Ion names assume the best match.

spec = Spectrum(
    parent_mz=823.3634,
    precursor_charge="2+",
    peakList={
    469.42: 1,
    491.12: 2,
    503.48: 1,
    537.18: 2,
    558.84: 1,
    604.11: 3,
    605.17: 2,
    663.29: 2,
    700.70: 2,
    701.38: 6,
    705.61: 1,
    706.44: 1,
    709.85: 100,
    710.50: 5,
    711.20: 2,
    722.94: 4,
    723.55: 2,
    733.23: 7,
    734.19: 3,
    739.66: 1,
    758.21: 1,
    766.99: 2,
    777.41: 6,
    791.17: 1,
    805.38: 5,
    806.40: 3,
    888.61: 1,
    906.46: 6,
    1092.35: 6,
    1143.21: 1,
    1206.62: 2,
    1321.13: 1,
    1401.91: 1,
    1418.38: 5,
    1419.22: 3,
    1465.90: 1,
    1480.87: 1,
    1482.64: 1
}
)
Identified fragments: 663.29 [y5], 777.41 [y6], 906.46 [y7], 1092.35 [y8], 1206.62 [y9], 604.11 [y9++], 709.85 [y11++], 537.18 [b5-NH3]
Top hit: LNPDNWENC(+57.02)ENLK
Certainty: 0.99
Modified residues: carbamidomethylation on C9; Calculated monoisotopic mass: 1644.7202 Da; Precursor mass error: -4.8 ppm; Backbone bonds with an ion: 6 of 12; Precursor neutral mass: 1644.712 Da; Residues whose order the peaks leave open: L1-N2, P3-D4, C9-K13

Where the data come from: The sample was obtained from Oryza sativa. Recorded for this sample: material: undifferentiated cultured cells; extract: tryptic digest; fraction: IEF fraction 1. The digestion used trypsin. Measured on LTQ Orbitrap. The fragment scans are low resolution (about ±0.5 m/z).